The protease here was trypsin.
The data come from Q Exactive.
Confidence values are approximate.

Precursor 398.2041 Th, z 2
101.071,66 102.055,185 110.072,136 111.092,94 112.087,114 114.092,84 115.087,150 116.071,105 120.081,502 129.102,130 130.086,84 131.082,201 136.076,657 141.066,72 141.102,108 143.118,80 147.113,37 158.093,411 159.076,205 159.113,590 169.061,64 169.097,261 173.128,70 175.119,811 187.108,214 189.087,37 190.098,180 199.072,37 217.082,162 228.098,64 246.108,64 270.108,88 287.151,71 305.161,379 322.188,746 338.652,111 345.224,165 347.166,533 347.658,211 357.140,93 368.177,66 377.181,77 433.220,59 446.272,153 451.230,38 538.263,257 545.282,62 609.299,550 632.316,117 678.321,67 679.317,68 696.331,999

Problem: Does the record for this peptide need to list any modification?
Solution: The answer is no.

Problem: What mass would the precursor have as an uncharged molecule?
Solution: 794.394 Da, obtained as 2 × (m/z − 1.00728).

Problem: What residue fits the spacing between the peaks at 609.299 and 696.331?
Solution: Taking the difference yields 87.032, in agreement with serine (S), residue mass 87.032.

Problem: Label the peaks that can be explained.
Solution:
mz,ion
175.119,y1 +R
322.188,y2 +F
451.230,y3 +E
538.263,y4 +S
609.299,y5 +A
696.331,y6 +S
187.108,b2 +VS
158.093,y1-NH3
305.161,y2-NH3
433.220,y3-H2O
678.321,y6-H2O
169.097,b2-H2O
159.113,a2
131.082,int. SA-CO
141.066,int. SA-H2O
159.076,int. SA
189.087,int. SE-CO
199.072,int. SE-H2O
217.082,int. SE
228.098,int. SAS-H2O
246.108,int. SAS
102.055,imm. E
112.087,imm. R-NH3
120.081,imm. F

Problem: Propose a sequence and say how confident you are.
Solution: VSASEFR, 0.99

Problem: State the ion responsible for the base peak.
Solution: The ion observed at m/z 696.331 is y6. It represents the last 6 residues (SASEFR), charge 1+.

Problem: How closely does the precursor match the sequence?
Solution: By calculation the m/z is 398.2034, which means an error of +1.7 ppm.

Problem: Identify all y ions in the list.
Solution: y1, y2, y3, y4, y5 and y6.